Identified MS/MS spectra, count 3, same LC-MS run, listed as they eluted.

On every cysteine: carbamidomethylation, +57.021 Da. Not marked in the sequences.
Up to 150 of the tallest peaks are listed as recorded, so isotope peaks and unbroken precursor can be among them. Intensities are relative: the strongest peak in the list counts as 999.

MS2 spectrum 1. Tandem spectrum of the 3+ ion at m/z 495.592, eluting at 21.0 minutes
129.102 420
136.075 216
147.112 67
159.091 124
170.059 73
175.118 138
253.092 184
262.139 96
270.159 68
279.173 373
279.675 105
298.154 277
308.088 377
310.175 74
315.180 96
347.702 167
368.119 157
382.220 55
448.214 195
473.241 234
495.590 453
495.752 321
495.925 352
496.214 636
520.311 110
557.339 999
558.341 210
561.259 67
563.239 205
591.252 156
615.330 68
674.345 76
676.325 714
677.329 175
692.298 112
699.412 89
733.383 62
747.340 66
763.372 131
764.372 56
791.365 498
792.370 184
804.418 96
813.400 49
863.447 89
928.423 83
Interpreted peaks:
* 175.118 = y1 +R
* 557.339 = y5
* 279.173 = y5(2+)
* 347.702 = y6(2+) +H
* 591.252 = b5
* 692.298 = b6 +T
* 791.365 = b7 +V
* 928.423 = b8 +H
* 763.372 = a7
* 495.590 = p(3+)
* 279.675 = y5(2+) 13C
* 495.925 = p(3+) 13C
* 558.341 = y5 13C
* 764.372 = a7 13C
* 792.370 = b7 13C
Sequence: DFRGDTVHPATLR
Assignment confidence: 90%
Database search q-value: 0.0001; Taxon: Mycolicibacterium smegmatis; Residues whose order the peaks leave open: D1-D5, P9-L12

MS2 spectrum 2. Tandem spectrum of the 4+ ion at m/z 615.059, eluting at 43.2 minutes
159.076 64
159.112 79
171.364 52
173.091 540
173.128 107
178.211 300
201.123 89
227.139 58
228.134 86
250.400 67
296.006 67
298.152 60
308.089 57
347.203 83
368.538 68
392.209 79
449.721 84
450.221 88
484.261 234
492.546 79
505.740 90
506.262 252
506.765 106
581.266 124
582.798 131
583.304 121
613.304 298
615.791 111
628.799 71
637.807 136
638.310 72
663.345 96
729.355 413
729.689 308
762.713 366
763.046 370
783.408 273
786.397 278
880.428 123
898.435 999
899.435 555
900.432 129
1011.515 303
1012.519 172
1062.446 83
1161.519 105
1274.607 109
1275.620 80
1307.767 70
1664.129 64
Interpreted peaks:
* 347.203 = y3 +TAR
* 484.261 = y4 +H
* 613.304 = y5 +E
* 783.408 = y7 +AV
* 392.209 = y7(2+)
* 898.435 = y8 +D
* 449.721 = y8(2+)
* 1011.515 = y9 +I
* 506.262 = y9(2+)
* 663.345 = y12(2+) +SNL
* 729.355 = y19(3+)
* 173.091 = b2 +TA
* 298.152 = y5-H2O(2+)
* 880.428 = y8-H2O
* 228.134 = int. NL
* 450.221 = y8(2+) 13C
* 506.765 = y9(2+) 13C
* 729.689 = y19(3+) 13C
* 899.435 = y8 13C
* 900.432 = y8 13C2
* 1012.519 = y9 13C
Sequence: TAVSNRWSTESNLIDAVEHTAR
Assignment confidence: 90%
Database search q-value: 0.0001; Taxon: Mycolicibacterium smegmatis; Residues whose order the peaks leave open: T1-A2, S4-E10, S11-L13, A16-V17, T20-R22

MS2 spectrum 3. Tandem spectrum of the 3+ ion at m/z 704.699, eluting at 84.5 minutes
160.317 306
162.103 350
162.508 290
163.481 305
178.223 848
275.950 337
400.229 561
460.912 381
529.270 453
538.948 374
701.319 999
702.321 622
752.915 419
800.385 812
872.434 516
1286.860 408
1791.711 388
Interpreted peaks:
* 400.229 = y4
* 529.270 = y5 +E
* 701.319 = y7 +GD
* 800.385 = y8 +V
* 872.434 = b9
* 702.321 = y7 13C
Sequence: GAESTAEILVDLLVGDEPGAR
Assignment confidence: 90%
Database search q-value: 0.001; Residues whose order the peaks leave open: G1-L9, V10-L13, G15-D16, P18-R21

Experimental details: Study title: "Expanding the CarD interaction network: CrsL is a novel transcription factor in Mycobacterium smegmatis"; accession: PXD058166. Sample source (organism): Mycolicibacterium smegmatis. Conditions of this sample: material: cells; genotype: ApeB-FLAG; treatment: anhydrotetracycline induction; dose: 10 ng/mL anhydrotetracycline; time: stationary phase (24 h); medium: Middlebrook 7H9 with 0.2% glycerol and 0.05% Tween 80; extract: anti-FLAG immunoprecipitation eluate. Digestion: trypsin. Mass spectrometer Orbitrap Fusion Lumos, fragmentation HCD.